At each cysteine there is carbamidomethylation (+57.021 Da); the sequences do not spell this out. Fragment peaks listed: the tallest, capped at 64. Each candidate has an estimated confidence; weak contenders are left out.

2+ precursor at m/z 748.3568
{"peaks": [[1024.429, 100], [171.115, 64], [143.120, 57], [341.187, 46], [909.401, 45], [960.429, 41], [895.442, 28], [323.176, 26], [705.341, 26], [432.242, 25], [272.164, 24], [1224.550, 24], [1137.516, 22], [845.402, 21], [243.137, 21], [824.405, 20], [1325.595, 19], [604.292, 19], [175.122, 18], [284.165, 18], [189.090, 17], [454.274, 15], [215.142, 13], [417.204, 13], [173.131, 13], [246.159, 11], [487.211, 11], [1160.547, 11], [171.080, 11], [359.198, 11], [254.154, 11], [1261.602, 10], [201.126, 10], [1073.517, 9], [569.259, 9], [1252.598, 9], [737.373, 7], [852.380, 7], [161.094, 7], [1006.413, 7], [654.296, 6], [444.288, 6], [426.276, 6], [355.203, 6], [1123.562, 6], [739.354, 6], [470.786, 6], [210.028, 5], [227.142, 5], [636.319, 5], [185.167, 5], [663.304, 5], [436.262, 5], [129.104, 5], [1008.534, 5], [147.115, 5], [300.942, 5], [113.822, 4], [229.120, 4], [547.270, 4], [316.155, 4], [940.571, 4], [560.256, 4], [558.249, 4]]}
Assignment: AVTSIDGM[Oxidation]TGDWAR (prob. 0.99)
Monoisotopic mass: 1494.6773 Da | Mass error: +14.5 ppm | Measured neutral mass: 1494.699 Da | Stretches of unproven order: A1-V2
Ions assigned: 1024.43 -> y9, 171.12 -> b2, 143.12 -> a2, 341.19 -> b4-H2O, 909.40 -> y8, 960.43 -> y9-CH4SO, 705.34 -> y6, 432.24 -> y3, 272.16 -> b3, 1224.55 -> y11, 1137.52 -> y10, 845.40 -> y8-CH4SO, 1325.60 -> y12, 604.29 -> y5, 175.12 -> y1, 189.09 -> int. TS, 454.27 -> b5-H2O, 417.20 -> int. TSID, 173.13 -> int. VT-CO, 246.16 -> y2, 1160.55 -> y11-CH4SO, 171.08 -> int. TS-H2O, 359.20 -> b4, 254.15 -> b3-H2O, 1261.60 -> y12-CH4SO, 201.13 -> int. VT, 1073.52 -> y10-CH4SO, 569.26 -> y10^2, 852.38 -> y7, 161.09 -> int. TS-CO, 1006.41 -> y9-H2O, 654.30 -> y12-H2O^2, 739.35 -> parent-H2O^2, 663.30 -> y12^2, 229.12 -> int. ID, 547.27 -> y4, 316.16 -> int. SID, 560.26 -> y10-H2O^2
Looks chimeric with: IEEDIASTTAAMSR/2 at m/z 747.87, with 243.14 -> b2, 487.21 -> b4, 636.32 -> y6, 737.37 -> y7, 824.41 -> y8, 895.44 -> y9, 1008.53 -> y10, 1123.56 -> y11, 1252.60 -> y12

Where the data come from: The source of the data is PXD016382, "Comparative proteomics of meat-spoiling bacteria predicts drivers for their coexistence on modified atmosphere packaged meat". Digestion of the proteins employed trypsin. Instrument: Q Exactive HF-X; fragmentation: HCD.